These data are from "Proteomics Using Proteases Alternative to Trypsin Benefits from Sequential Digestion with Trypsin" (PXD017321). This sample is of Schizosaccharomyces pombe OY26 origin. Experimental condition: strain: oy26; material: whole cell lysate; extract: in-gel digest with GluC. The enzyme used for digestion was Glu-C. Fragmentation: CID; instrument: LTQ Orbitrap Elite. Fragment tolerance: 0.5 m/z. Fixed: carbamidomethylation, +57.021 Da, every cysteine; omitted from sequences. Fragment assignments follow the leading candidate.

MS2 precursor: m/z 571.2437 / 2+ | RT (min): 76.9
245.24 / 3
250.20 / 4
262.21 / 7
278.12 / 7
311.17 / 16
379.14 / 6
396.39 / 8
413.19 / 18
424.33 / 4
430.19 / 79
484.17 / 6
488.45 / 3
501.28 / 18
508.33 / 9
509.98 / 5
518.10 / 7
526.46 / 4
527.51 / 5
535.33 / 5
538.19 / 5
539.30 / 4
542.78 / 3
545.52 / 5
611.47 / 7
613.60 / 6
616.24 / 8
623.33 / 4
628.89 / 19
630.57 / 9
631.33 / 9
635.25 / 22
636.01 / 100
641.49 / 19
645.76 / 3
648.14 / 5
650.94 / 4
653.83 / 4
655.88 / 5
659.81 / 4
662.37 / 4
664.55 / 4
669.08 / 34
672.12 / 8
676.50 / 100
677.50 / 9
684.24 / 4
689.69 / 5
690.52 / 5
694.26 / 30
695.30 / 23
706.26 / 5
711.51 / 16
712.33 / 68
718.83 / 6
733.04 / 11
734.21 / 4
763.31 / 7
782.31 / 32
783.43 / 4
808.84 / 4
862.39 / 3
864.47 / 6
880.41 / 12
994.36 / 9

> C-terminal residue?
Glutamate, symbol E.

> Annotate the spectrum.
250.20 → a2
262.21 → y2
278.12 → b2
379.14 → b3
413.19 → y4-NH3
430.19 → y4
501.28 → y5
508.33 → b4-H2O
616.24 → y6
623.33 → b5-H2O
694.26 → b6-H2O
712.33 → b6
763.31 → y7
862.39 → b8-H2O
864.47 → y8
880.41 → b8
994.36 → b9

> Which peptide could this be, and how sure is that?
1. NYTFDAPANE: 99%

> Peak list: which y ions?
y2, y4, y5, y6, y7 and y8.

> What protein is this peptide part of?
Uncharacterized protein C1711.08 (SPBC1711.08, Q9P782), residues 211 to 220.

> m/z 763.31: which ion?
Peak m/z 763.31 -> y7: the last 7 residues (FDAPANE), charge 1+.

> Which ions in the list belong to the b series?
b2, b3, b6, b8 and b9.